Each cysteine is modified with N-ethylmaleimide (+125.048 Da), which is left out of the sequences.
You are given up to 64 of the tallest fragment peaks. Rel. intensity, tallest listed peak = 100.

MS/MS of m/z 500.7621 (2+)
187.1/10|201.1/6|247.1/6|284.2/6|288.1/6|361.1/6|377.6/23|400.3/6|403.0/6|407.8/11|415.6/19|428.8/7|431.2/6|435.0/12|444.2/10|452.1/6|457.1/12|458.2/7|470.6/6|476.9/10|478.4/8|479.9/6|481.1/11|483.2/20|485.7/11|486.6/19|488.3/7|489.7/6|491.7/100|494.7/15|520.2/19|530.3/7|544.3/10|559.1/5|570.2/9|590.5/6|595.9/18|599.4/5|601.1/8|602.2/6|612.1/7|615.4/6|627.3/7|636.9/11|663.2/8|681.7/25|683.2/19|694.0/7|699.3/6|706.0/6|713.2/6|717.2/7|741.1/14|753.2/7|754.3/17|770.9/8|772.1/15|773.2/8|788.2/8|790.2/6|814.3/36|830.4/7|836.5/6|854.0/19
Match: ADMYFILK
Certainty: 95%
Theoretical neutral mass: 999.5099 Da | Explained intensity: 30% | Backbone bonds with an ion: 4 of 7 | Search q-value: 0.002 | Residues whose order the peaks leave open: A1-D2, F5-I6, L7-K8
Annotation: 187.1 is b2; 407.8 is y6^2+; 481.1 is b4; 491.7 is precursor-18^2+; 520.2 is y4; 683.2 is y5; 713.2 is a6; 741.1 is b6; 814.3 is y6

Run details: Digestion: trypsin. Fragmentation was carried out by CID, with Orbitrap Fusion Lumos as the instrument. Fragment tolerance: 0.5 m/z.